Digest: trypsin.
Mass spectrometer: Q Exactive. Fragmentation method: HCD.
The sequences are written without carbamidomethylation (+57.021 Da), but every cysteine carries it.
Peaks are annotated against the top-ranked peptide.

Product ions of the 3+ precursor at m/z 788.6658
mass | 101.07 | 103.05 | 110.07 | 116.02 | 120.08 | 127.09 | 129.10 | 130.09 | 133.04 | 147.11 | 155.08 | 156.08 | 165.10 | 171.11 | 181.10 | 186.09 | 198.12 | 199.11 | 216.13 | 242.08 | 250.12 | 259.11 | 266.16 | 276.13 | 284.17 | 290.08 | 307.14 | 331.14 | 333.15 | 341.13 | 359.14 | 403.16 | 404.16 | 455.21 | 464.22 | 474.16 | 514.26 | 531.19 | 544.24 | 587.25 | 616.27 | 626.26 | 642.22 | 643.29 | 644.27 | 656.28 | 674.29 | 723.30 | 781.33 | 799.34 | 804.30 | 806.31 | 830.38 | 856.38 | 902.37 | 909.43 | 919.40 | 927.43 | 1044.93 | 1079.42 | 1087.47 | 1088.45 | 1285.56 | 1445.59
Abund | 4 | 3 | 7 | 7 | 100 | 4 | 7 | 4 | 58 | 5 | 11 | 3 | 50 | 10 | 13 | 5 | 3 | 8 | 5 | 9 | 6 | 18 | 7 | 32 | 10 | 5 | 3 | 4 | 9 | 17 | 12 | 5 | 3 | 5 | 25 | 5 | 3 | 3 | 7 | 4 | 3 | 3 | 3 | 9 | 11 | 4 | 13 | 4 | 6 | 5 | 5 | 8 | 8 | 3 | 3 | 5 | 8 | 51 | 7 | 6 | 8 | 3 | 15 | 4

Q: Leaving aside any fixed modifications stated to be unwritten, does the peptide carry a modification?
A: None to report.

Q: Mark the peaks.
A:
| m/z | ion |
|---|---|
| 147.11 | y1 |
| 284.17 | y2 |
| 514.26 | y4 |
| 674.29 | y5 |
| 830.38 | y7 |
| 927.43 | y8 |
| 464.22 | y8^2+ |
| 1087.47 | y9 |
| 544.24 | y9^2+ |
| 1285.56 | y11 |
| 643.29 | y11^2+ |
| 1445.59 | y12 |
| 723.30 | y12^2+ |
| 1044.93 | y18^2+ |
| 276.13 | b2 |
| 333.15 | b3 |
| 806.31 | b7 |
| 919.40 | b8 |
| 1079.42 | b9 |
| 129.10 | y1-18 |
| 130.09 | y1-17 |
| 266.16 | y2-18 |
| 656.28 | y5-18 |
| 909.43 | y8-18 |
| 455.21 | y8-18^2+ |
| 259.11 | b2-17 |
| 902.37 | b8-17 |
| 127.09 | int. GP-28 |
| 155.08 | int. GP |
| 171.11 | int. PT-28 |
| 181.10 | int. PT-18 |
| 199.11 | int. PT |
| 290.08 | int. CE |
| 341.13 | int. CPT-18 |
| 359.14 | int. CPT |
| 403.16 | int. CEI |
| 474.16 | int. PSCE |
| 587.25 | int. PSCEI |
| 644.27 | int. PGVCTE |
| 101.07 | immonium Q |
| 110.07 | immonium H |
| 120.08 | immonium F |
| 133.04 | immonium C(cam) |

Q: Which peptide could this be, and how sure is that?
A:
  FQGPSCEICPTCPGVCTEHK - 0.99

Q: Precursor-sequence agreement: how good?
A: Theoretical m/z 788.6674; mass error -2.0 ppm.